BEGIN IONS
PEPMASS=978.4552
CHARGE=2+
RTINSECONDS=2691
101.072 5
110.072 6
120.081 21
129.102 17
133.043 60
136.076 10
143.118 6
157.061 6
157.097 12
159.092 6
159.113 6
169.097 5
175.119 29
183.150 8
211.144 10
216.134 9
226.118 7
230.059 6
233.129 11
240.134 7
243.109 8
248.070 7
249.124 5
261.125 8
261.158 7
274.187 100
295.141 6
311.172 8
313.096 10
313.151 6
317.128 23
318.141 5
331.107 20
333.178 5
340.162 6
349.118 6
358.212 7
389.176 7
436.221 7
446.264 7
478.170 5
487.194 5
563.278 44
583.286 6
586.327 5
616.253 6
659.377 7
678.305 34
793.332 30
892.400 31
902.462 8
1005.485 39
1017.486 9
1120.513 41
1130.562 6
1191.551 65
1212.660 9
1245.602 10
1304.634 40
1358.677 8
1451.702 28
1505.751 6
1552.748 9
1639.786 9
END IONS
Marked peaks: y1 = 175.119, y2 = 274.187, y5 = 563.278, y6 = 678.305, y7 = 793.332, y8 = 892.400, y9 = 1005.485, y10 = 1120.513, y11 = 1191.551, y12 = 1304.634, y13 = 1451.702, y14 = 1552.748, y15 = 1639.786, b2 = 157.097, b3 = 317.128, b5-H2O = 487.194, a2 = 129.102, int C[Carbamidomethyl]S-H2O = 230.059, int C[Carbamidomethyl]S = 248.070, int TF = 249.124, int FL = 261.158, int C[Carbamidomethyl]ST-H2O = 331.107, int C[Carbamidomethyl]ST = 349.118, Imm-F = 120.081, Imm-C(cam) = 133.043
Sequence: GVC[Carbamidomethyl]STFLADLVDDSSN[Deamidated]VR, 99%
Modified residues: carbamidomethylation on C3 and deamidation on N16; Molecular formula: C81H130N22O32S; Calculated monoisotopic mass: 1954.8942 Da; Precursor mass error: +0.8 ppm; Explained intensity: 71%; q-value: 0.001; Observed mass: 1954.896 Da

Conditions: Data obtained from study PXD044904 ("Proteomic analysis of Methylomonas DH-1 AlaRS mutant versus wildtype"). Taxonomy: Methylomonas sp. Experimental condition: strain: DH-1; material: cells; medium: nitrate mineral salts medium with 20% methane. Enzymatic digestion was performed using trypsin. Fragmentation was carried out by HCD, with Q Exactive Plus as the instrument.